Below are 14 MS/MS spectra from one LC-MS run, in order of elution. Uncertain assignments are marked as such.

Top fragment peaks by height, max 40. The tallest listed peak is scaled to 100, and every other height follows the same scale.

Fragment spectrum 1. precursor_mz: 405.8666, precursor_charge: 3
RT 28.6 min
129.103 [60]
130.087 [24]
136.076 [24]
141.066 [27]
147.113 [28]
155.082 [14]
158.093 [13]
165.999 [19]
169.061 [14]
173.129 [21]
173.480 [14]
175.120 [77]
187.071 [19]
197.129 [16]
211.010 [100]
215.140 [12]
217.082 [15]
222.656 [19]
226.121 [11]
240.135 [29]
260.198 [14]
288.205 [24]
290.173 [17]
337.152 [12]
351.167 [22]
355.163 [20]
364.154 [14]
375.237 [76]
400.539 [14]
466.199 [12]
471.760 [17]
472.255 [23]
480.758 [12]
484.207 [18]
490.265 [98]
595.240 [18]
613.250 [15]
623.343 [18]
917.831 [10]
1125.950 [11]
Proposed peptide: EKD[Dehydrated]EEIDSIR (moderate, 75%); alternatively E[Dehydrated]KDEEIDSIR (very weak, 15%); alternatively another sequence or form (very weak, 10%)
Ions assigned, taking the likeliest candidate: 490.27 [y4], 175.12 [y1], 375.24 [y3], 240.14 [b2-H2O], 288.21 [y2], 472.26 [y4-H2O], 355.16 [b3], 595.24 [b5-H2O], 484.21 [b4], 613.25 [b5], 158.09 [y1-NH3], 466.20 [b4-H2O], 337.15 [b3-H2O], 226.12 [internal KD[Dehydrated]]

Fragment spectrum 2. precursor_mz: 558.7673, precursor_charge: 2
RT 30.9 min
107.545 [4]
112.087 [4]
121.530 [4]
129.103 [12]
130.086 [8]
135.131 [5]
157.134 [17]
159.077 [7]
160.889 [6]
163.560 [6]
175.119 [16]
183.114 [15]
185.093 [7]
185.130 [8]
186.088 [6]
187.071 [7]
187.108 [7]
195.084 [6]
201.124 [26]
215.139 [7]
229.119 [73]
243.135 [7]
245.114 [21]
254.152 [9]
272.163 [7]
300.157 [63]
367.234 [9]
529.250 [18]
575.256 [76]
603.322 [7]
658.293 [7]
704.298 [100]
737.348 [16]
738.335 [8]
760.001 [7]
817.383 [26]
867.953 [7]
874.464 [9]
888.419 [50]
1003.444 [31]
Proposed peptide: IDALEGS[Formyl]NNR (strong, 85%); alternatively another sequence or form (very weak, 15%)
Calculated mass: 1115.5207 Da
Backbone bonds with an ion: 6 of 9
Stretches of unproven order: G6-N9
Ions assigned: 704.30 [y6], 575.26 [y5], 229.12 [b2], 300.16 [b3], 888.42 [y8], 1003.44 [y9], 201.12 [a2], 817.38 [y7], 157.13 [internal AL-CO], 175.12 [y1], 185.13 [internal AL], 215.14 [internal LE-CO], 272.16 [a3], 159.08 [internal DA-CO], 243.14 [internal LE], 187.07 [internal DA], 112.09 [imm R-NH3]

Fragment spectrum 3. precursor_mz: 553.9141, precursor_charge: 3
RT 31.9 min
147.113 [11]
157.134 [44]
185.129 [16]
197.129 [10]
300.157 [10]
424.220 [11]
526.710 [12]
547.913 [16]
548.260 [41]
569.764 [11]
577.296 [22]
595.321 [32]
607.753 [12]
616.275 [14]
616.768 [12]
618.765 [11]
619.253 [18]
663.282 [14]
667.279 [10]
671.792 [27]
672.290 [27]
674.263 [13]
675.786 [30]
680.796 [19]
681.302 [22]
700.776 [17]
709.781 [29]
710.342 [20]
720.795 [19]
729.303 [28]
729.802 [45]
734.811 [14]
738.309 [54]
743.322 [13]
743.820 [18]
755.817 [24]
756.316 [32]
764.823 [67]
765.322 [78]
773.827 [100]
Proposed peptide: LADELRQEQDNYK with a calcium ion in place of two protons (+37.947 Da) (unlocalised) (strong, 90%)
Ions assigned: 773.83 [y12 2+], 765.32 [y12-NH3 2+], 764.82 [y12-H2O 2+], 738.31 [y11 2+], 729.80 [y11-NH3 2+], 157.13 [a2], 675.79 [b11 2+], 729.30 [y11-H2O 2+], 672.29 [y10-H2O 2+ iso1], 671.79 [y10-H2O 2+], 681.30 [y10 2+ iso1], 680.80 [y10 2+], 185.13 [b2], 547.91 [p-H2O 3+], 616.28 [y9 2+], 147.11 [y1], 424.22 [y3], 618.77 [b10 2+], 300.16 [b3], 667.28 [b11-NH3 2+]

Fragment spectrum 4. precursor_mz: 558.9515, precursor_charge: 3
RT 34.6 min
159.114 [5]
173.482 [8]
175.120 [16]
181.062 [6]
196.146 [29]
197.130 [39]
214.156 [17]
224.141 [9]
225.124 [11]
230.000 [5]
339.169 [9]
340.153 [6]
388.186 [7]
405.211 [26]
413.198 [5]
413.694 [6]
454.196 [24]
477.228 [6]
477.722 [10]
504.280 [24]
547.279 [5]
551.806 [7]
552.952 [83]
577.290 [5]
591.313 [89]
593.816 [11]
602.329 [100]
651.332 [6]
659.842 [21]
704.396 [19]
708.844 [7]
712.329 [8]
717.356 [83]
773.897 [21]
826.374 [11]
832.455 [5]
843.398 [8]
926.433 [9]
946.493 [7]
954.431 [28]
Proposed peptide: QLDDTRNQLSVSE[Methyl]R (strong, 90%)
Calculated mass: 1673.8333 Da
Backbone bonds with an ion: 12 of 13
Stretches of unproven order: S12-E13
Ions assigned: 602.33 [y10 2+], 591.31 [y5], 552.95 [p-H2O 3+], 717.36 [y12 2+], 954.43 [b8-NH3], 405.21 [y3], 504.28 [y4], 454.20 [b4-H2O], 659.84 [y11 2+], 773.90 [y13 2+], 704.40 [y6], 214.16 [a2], 175.12 [y1], 593.82 [y10-NH3 2+], 826.37 [b7-NH3], 225.12 [b2-NH3], 477.72 [b8-NH3 2+], 224.14 [b2-H2O], 339.17 [b3-H2O], 843.40 [b7], 712.33 [b6-NH3], 946.49 [y8], 551.81 [y9 2+], 708.84 [y12-NH3 2+], 388.19 [y3-NH3], 340.15 [b3-NH3], 413.69 [b7-NH3 2+], 651.33 [y11-NH3 2+], 477.23 [b8-H2O 2+], 577.29 [b10-H2O 2+], 413.20 [b7-H2O 2+], 832.46 [y7]

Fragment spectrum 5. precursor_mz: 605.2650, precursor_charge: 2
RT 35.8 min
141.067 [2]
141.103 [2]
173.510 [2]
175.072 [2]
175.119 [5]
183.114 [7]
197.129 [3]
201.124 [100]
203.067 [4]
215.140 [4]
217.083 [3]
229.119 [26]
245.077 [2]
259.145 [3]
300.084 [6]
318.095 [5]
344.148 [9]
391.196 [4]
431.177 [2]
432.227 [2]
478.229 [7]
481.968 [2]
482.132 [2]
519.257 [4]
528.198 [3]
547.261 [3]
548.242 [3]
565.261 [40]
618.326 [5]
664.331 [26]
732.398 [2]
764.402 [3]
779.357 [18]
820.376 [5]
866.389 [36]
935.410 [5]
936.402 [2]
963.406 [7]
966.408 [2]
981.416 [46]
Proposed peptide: DLDSDVSSS[Formyl]TR (moderate, 65%); alternatively DLDSDVSSST[Formyl]R (very weak, 20%); alternatively another sequence or form (very weak, 15%)
Ions assigned, taking the likeliest candidate: 201.12 [a2], 981.42 [y9], 565.26 [y5], 866.39 [y8], 664.33 [y6], 229.12 [b2], 779.36 [y7], 344.15 [b3], 963.41 [y9-H2O], 478.23 [y4], 300.08 [internal DSD-H2O], 175.12 [y1], 318.10 [internal DSD], 203.07 [internal DS], 391.20 [y3], 259.15 [y2-NH3], 528.20 [b5-H2O], 217.08 [internal S[Formyl]T], 431.18 [b4], 175.07 [internal SS]

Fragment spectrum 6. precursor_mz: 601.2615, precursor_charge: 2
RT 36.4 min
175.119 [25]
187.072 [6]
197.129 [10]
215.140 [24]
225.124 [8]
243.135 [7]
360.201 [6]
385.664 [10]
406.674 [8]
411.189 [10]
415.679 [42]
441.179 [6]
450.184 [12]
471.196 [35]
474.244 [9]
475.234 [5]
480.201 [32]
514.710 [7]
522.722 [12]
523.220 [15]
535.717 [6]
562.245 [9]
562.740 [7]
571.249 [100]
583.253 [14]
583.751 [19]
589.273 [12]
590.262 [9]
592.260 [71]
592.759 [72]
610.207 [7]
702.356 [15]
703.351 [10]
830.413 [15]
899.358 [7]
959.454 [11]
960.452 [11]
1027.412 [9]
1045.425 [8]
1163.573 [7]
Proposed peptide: no peptide assigned

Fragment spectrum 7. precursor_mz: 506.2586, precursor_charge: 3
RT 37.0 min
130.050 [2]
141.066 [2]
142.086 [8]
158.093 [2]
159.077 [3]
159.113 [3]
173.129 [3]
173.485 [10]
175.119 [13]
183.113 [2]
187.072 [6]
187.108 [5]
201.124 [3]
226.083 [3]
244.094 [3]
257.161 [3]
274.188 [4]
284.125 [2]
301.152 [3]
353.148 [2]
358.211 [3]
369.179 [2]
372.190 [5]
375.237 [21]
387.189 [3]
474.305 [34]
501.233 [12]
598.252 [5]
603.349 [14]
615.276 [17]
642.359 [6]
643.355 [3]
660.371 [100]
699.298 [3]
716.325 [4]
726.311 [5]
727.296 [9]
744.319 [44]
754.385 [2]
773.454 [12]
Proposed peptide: K[Carboxymethyl]NAENELGEVTVR (moderate, 75%); alternatively another sequence or form (very weak, 25%)
Ions assigned: 660.37 [y6], 744.32 [b6], 474.31 [y4], 375.24 [y3], 615.28 [b5], 603.35 [y5], 175.12 [y1], 501.23 [b4], 773.45 [y7], 727.30 [b6-NH3], 187.07 [internal GE], 642.36 [y6-H2O], 726.31 [b6-H2O], 598.25 [b5-NH3], 372.19 [b3], 274.19 [y2], 716.33 [a6], 201.12 [internal VT], 173.13 [internal VT-CO], 257.16 [y2-NH3], 159.08 [internal GE-CO], 226.08 [internal EN-H2O], 244.09 [internal EN], 387.19 [internal GEVT], 358.21 [y3-NH3], 159.11 [a1], 301.15 [b2], 183.11 [internal VT-H2O], 284.13 [b2-NH3], 158.09 [y1-NH3]

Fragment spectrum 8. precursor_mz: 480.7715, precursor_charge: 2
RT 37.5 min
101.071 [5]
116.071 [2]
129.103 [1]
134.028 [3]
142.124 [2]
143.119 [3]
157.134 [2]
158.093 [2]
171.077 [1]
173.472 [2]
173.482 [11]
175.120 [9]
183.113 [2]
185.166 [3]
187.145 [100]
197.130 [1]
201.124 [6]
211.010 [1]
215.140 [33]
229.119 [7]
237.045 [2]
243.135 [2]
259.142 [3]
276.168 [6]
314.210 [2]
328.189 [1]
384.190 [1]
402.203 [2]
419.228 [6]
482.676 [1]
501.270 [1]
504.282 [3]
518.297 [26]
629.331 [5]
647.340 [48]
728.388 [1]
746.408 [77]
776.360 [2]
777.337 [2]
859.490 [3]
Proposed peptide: TLVEVE[Methyl]TR (strong, 90%)
Calculated mass: 959.5288 Da
Backbone bonds with an ion: 7 of 7
Stretches of unproven order: none
Ions assigned: 187.15 [a2], 746.41 [y6], 647.34 [y5], 215.14 [b2], 518.30 [y4], 175.12 [y1], 229.12 [internal VE], 201.12 [internal VE-CO], 419.23 [y3], 276.17 [y2], 629.33 [y5-H2O], 259.14 [y2-NH3], 859.49 [y7], 314.21 [b3], 158.09 [y1-NH3], 243.14 [internal VE[Methyl]], 402.20 [y3-NH3], 501.27 [y4-NH3], 328.19 [internal VEV], 197.13 [b2-H2O]

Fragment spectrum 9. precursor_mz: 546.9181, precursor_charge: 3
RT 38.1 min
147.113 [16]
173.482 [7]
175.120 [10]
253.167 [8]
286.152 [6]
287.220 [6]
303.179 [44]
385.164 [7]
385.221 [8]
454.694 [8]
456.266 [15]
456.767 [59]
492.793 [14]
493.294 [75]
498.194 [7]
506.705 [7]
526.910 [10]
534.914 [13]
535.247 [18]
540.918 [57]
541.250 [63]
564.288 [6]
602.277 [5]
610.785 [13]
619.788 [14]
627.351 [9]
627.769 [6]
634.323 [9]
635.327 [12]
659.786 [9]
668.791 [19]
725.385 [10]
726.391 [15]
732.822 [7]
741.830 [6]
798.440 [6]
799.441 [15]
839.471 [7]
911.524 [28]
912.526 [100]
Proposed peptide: IRDLENELEADQR + a calcium ion in place of two protons (+37.947 Da) (site open) (weak, 40%); alternatively another sequence or form (weak, 60%)
Ions assigned: 541.25 [p-NH3 3+], 540.92 [p-H2O 3+], 303.18 [y2], 668.79 [b11 2+], 175.12 [y1], 627.35 [b5], 659.79 [b11-H2O 2+], 385.22 [b3], 454.69 [b7 2+], 253.17 [b2-NH3], 506.71 [y8 2+], 498.19 [y8-NH3 2+], 732.82 [b12 2+], 627.77 [y10 2+], 286.15 [y2-NH3], 602.28 [b10-H2O 2+]

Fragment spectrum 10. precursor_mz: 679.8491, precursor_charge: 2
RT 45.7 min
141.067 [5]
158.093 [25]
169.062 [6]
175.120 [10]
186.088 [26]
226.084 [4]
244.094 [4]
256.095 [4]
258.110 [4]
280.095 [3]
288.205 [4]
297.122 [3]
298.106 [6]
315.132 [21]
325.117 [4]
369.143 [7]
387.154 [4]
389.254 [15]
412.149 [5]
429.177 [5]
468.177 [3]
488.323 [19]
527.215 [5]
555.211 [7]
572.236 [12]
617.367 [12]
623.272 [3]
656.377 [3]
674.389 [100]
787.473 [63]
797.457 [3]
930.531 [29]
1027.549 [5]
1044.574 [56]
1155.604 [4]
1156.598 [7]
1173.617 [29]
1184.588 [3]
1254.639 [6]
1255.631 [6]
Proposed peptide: no reliable match

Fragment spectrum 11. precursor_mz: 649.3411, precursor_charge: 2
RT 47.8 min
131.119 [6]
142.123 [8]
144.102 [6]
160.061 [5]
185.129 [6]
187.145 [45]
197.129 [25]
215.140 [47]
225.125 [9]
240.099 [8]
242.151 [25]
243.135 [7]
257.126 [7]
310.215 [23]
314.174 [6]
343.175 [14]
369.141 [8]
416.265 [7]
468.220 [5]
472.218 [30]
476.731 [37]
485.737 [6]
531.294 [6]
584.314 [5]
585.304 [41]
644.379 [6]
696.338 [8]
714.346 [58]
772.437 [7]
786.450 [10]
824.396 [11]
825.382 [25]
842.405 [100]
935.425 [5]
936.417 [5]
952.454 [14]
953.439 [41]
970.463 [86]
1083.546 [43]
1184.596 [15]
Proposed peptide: ITIQQELED[Dehydrated]AR (strong, 85%); alternatively another sequence or form (very weak, 15%)
Calculated mass: 1296.6674 Da
Backbone bonds with an ion: 8 of 10
Stretches of unproven order: D9-R11
Ions assigned: 842.41 [y7], 970.46 [y8], 714.35 [y6], 215.14 [b2], 187.15 [a2], 1083.55 [y9], 585.30 [y5], 953.44 [y8-NH3], 476.73 [y8-H2O 2+], 472.22 [y4], 197.13 [b2-H2O], 825.38 [y7-NH3], 242.15 [internal IQ], 310.22 [b3-H2O], 1184.60 [y10], 952.45 [y8-H2O], 343.18 [y3], 824.40 [y7-H2O], 225.13 [internal EL-H2O], 696.34 [y6-H2O], 243.14 [internal EL], 257.13 [internal QQ], 485.74 [y8 2+]

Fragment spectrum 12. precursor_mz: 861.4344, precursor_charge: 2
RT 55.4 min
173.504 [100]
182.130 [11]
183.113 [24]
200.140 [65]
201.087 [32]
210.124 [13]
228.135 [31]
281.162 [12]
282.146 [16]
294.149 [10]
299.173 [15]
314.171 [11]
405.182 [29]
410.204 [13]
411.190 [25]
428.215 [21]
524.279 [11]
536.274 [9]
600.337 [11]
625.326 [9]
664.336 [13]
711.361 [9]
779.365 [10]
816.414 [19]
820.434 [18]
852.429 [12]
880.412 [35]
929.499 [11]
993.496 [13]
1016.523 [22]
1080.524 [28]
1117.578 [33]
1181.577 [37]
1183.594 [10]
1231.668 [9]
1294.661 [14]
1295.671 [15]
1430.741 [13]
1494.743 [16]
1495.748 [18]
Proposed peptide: QVAELTSITDQLT[Formyl]M[Oxidation]K (strong, 90%)
Calculated mass: 1720.8553 Da
Backbone bonds with an ion: 11 of 14
Stretches of unproven order: Q1-V2, L12-T13, M14-K15
Ions assigned: 200.14 [a2], 1181.58 [y10], 880.41 [y7], 1117.58 [y10-CH4SO], 201.09 [internal AE], 228.14 [b2], 405.18 [y3-H2O], 1080.52 [y9], 411.19 [b4-NH3], 428.22 [b4], 816.41 [y7-CH4SO], 1495.75 [y13 iso1], 1494.74 [y13], 282.15 [b3-NH3], 299.17 [b3], 1295.67 [y11 iso1], 1294.66 [y11], 1430.74 [y13-CH4SO], 993.50 [y8], 210.12 [b2-H2O], 410.20 [b4-H2O], 664.34 [y5], 281.16 [b3-H2O], 852.43 [p-H2O 2+], 929.50 [y8-CH4SO], 524.28 [b5-NH3], 600.34 [y5-CH4SO], 314.17 [internal AEL], 294.15 [y2], 779.37 [y6], 625.33 [b6-NH3], 536.27 [y4]

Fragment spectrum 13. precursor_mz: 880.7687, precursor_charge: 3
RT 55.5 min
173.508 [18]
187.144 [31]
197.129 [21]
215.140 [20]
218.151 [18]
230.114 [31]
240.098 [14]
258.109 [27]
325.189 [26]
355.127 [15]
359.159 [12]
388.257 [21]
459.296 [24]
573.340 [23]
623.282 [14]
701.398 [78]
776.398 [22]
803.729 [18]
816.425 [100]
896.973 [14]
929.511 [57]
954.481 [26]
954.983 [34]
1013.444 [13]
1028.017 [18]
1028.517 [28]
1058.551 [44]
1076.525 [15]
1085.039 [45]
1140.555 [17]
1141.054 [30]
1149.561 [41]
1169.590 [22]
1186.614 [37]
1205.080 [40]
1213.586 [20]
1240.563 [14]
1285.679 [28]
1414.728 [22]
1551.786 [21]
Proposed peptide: LTQENFDLQHQ[Deamidated]VQELDGANAGLAK (very strong, 98%)
Calculated mass: 2639.2827 Da
Backbone bonds with an ion: 18 of 23
Stretches of unproven order: L1-T2, L8-Q9, G17-A18, G21-L22, A23-K24
Ions assigned: 816.43 [y9], 701.40 [y8], 929.51 [y10], 1085.04 [y20 2+], 1058.55 [y11], 1149.56 [y21 2+], 1205.08 [y22-NH3 2+], 1186.61 [y12], 954.98 [y18 2+ iso1], 230.11 [internal TQ], 187.14 [a2], 1141.05 [y21-NH3 2+], 1285.68 [y13], 1028.52 [y19 2+ iso1], 258.11 [internal QE], 954.48 [y18 2+], 325.19 [b3-H2O], 459.30 [y5], 573.34 [y6], 776.40 [y15 2+], 1414.73 [y14], 1169.59 [y12-NH3], 1551.79 [y15], 388.26 [y4], 197.13 [b2-H2O], 215.14 [b2], 1213.59 [y22 2+], 1028.02 [y19 2+], 218.15 [y2], 1140.56 [y21-H2O 2+], 1076.53 [y20-NH3 2+], 896.97 [y17 2+], 240.10 [internal QE-H2O], 359.16 [internal TQE]

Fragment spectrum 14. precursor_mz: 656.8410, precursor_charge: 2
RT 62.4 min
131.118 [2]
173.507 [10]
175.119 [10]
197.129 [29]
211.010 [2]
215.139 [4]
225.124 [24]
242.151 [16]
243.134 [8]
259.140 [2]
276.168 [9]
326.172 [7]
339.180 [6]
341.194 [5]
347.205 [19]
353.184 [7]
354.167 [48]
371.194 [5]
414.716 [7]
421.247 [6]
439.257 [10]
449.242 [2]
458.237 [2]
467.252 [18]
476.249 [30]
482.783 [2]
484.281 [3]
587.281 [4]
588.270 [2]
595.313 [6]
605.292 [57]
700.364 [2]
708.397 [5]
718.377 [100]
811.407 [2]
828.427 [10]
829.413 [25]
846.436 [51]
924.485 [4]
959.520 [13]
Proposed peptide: ELE[Dehydrated]LQLEEATR (strong, 85%); alternatively another sequence or form (very weak, 15%)
Calculated mass: 1311.6670 Da
Backbone bonds with an ion: 9 of 10
Stretches of unproven order: E1-L2
Ions assigned: 718.38 [y6], 605.29 [y5], 846.44 [y7], 354.17 [b3], 476.25 [y4], 829.41 [y7-NH3], 225.12 [b2-H2O], 347.21 [y3], 467.25 [b4], 242.15 [internal LQ], 959.52 [y8], 439.26 [a4], 175.12 [y1], 828.43 [y7-H2O], 276.17 [y2], 243.13 [b2], 326.17 [a3], 414.72 [y7-H2O 2+], 353.18 [internal E[Dehydrated]LQ], 595.31 [b5], 708.40 [b6], 371.19 [internal QLE], 587.28 [y5-H2O], 215.14 [a2], 484.28 [internal LQLE], 259.14 [y2-NH3], 458.24 [y4-H2O], 700.36 [y6-H2O], 449.24 [b4-H2O], 588.27 [y5-NH3]

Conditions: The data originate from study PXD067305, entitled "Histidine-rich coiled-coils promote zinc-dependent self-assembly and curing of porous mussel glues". Sample source (organism): Mytilus edulis. Gel bands reduced with DTT, alkylated with iodoacetic acid, trypsin digested; nano-LC on Acclaim PepMap C18, 3 h 2-35% acetonitrile gradient; Orbitrap Fusion, MS1 120,000 resolution, HCD MS2 at top speed. Proteolytic enzyme: trypsin. Instrument used: Orbitrap Fusion.